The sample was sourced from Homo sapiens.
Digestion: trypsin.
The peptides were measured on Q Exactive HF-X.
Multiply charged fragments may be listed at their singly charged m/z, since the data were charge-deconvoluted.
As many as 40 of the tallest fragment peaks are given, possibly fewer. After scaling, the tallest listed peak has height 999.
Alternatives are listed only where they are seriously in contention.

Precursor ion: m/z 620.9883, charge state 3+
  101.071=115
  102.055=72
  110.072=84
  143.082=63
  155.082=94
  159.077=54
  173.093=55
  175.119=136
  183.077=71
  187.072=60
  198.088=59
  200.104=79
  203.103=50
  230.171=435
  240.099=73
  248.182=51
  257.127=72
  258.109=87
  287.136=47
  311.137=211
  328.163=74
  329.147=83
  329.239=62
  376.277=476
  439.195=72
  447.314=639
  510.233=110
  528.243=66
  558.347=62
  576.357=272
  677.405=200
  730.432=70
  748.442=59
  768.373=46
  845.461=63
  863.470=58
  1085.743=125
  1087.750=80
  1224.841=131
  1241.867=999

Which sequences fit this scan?
EAQQALGSAAADATEAK[+229.1629] (0.99)

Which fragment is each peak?
376.277 -> y1; 447.314 -> y2; 576.357 -> y3; 677.405 -> y4; 748.442 -> y5; 863.470 -> y6; 329.147 -> b3; 528.243 -> b5; 558.347 -> y3-H2O; 730.432 -> y5-H2O; 845.461 -> y6-H2O; 183.077 -> b2-H2O; 311.137 -> b3-H2O; 439.195 -> b4-H2O; 510.233 -> b5-H2O; 102.055 -> a1; 173.093 -> a2; 143.082 -> int. AA; 159.077 -> int. SA; 187.072 -> int. AD; 200.104 -> int. AQ; 257.127 -> int. QQ; 258.109 -> int. AAD; 287.136 -> int. GSAA; 328.163 -> int. AQQ; 101.071 -> imm. Q; 230.171 -> tag ion

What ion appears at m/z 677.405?
The peak at m/z 677.405 is assigned to y4, which represents the last 4 residues (TEAK), charge 1+.

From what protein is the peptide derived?
Laminin subunit gamma-1 (LAMC1, P11047), residues 1407 to 1423.

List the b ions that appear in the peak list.
b3 and b5.

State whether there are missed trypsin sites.
No site was missed.